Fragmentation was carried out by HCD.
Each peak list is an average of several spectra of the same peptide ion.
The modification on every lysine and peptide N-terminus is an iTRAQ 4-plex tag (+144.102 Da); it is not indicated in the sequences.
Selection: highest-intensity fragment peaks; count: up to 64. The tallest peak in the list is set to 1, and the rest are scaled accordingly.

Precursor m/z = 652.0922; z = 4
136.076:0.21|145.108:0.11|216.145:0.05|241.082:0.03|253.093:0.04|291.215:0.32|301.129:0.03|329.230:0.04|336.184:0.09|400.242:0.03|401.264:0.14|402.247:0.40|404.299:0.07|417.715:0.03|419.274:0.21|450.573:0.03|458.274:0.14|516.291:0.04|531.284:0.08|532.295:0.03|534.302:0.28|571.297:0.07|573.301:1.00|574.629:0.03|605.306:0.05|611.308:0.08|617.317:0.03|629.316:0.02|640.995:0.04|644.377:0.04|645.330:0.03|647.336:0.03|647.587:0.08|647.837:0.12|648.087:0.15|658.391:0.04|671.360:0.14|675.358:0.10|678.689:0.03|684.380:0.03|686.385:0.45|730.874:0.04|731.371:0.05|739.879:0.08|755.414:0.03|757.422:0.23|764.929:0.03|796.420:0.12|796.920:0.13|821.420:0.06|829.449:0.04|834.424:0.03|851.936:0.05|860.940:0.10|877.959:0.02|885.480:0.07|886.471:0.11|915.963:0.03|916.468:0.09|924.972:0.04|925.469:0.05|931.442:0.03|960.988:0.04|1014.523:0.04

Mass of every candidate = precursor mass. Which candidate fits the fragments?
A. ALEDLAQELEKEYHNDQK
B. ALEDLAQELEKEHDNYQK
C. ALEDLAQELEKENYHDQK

C

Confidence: secure, 99%
Interpreted peaks: immonium Y = 136.076 | intact tag = 145.108 | b1 = 216.145 | internal-HD = 253.093 | y1 = 291.215 | internal-YH = 301.129 | b2 = 329.230 | y4(2+) = 336.184 | y2-H2O = 401.264 | y2-NH3 = 402.247 | y5(2+) = 417.715 | y2 = 419.274 | y8(3+) = 450.573 | b3 = 458.274 | y3-H2O = 516.291 | y10(3+) = 531.284 | y3 = 534.302 | b4 = 573.301 | internal-ELEK = 644.377 | internal-EKEN = 645.330 | prec-H2O(4+) = 647.587 | prec-NH3(4+) = 647.837 | prec-NH3(4+) M+1 = 648.087 | a5 = 658.391 | y4 = 671.360 | y8(2+) = 675.358 | b5 = 686.385 | y9-H2O(2+) = 730.874 | y9-NH3(2+) = 731.371 | y9(2+) = 739.879 | b6 = 757.422 | b11(2+) = 764.929 | y10(2+) = 796.420 | y10(2+) M+1 = 796.920 | b12(2+) = 829.449 | y5 = 834.424 | y11-H2O(2+) = 851.936 | y11(2+) = 860.940 | b13-NH3(2+) = 877.959 | b7 = 885.480 | b13(2+) = 886.471 | y12-H2O(2+) = 915.963 | y12(2+) = 924.972 | y12(2+) M+1 = 925.469 | y6-NH3 = 931.442 | b8 = 1014.523